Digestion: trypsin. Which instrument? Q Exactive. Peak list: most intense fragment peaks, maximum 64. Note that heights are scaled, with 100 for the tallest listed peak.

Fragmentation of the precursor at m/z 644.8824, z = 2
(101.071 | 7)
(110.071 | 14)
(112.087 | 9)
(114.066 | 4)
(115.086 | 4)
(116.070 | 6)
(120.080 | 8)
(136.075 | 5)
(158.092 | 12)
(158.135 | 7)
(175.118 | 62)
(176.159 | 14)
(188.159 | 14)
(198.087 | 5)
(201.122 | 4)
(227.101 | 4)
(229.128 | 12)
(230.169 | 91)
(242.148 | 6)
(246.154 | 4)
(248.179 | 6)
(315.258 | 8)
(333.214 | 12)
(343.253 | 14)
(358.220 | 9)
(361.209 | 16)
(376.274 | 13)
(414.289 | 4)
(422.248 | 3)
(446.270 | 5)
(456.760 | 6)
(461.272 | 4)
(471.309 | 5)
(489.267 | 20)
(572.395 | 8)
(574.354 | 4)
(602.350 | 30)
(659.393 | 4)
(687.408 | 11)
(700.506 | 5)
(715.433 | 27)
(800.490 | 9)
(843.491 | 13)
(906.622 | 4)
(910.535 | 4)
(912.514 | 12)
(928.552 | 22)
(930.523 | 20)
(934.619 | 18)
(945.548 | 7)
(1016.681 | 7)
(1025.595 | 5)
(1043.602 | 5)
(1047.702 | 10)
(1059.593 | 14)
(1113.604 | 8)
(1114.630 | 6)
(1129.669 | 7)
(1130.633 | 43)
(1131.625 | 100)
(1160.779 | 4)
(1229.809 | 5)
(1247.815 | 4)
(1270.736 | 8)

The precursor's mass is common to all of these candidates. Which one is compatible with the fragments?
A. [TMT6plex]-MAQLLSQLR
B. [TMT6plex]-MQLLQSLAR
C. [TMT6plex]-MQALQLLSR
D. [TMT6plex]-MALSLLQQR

B fits best.

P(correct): 99%
Annotation: 230.169 -> intact tag; 175.118 -> y1; 602.350 -> b3; 715.433 -> b4; 928.552 -> y8; 930.523 -> b6; 489.267 -> b2; 361.209 -> b1; 843.491 -> b5; 333.214 -> a1; 158.092 -> y1-NH3; 912.514 -> b6-H2O; 229.128 -> y2-NH3; 687.408 -> y6; 112.087 -> immonium R-NH3; 800.490 -> y7; 101.071 -> immonium Q; 1025.595 -> b7-H2O; 446.270 -> y4; 1043.602 -> b7; 574.354 -> a3; 910.535 -> y8-H2O; 461.272 -> a2; 246.154 -> y2